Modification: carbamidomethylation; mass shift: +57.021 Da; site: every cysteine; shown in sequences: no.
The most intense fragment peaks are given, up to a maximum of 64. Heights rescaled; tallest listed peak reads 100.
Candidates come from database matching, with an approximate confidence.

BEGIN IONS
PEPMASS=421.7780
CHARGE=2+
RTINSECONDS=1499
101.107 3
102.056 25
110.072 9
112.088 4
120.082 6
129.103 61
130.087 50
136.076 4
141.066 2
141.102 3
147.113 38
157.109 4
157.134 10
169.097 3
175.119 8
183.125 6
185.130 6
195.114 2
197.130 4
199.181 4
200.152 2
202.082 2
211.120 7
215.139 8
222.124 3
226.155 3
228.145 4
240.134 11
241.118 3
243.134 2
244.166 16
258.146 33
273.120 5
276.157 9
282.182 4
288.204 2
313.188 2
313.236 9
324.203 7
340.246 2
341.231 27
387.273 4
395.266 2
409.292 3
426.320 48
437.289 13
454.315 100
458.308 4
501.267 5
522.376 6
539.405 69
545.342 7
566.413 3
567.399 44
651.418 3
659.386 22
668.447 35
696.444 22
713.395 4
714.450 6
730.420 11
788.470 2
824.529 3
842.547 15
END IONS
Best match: RALLIEK
Conf.: 99%
Elemental formula: C38H71N11O10
Monoisotopic mass: 841.5385 Da
Mass error: +3.4 ppm
Share of listed intensity explained: 75%
Bond coverage: 5 of 6
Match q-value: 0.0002
Precursor neutral mass: 841.541 Da
Assignments:
101.11	imm K
102.06	imm E
112.09	imm R-NH3
129.10	y1-H2O
130.09	y1-NH3
147.11	y1
200.15	a2
211.12	b2-NH3
215.14	internal-IE-CO
228.15	b2
243.13	internal-IE
258.15	y2-H2O
276.16	y2
313.24	a3
324.20	b3-NH3
341.23	b3
426.32	a4
437.29	b4-NH3
454.32	b4
539.41	a5
567.40	b5
668.45	a6
696.44	b6
842.55	prec
Likely co-fragmented peptide: LANSAVIR/2 at m/z 422.26, with y1 175.12, b2 185.13, y2 288.20, y3 387.27, y4 458.31, y5 545.34, y6 659.39, y7 730.42

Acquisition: Sample conditions: material: cell pellet. The digestion used trypsin. Acquired on Q Exactive.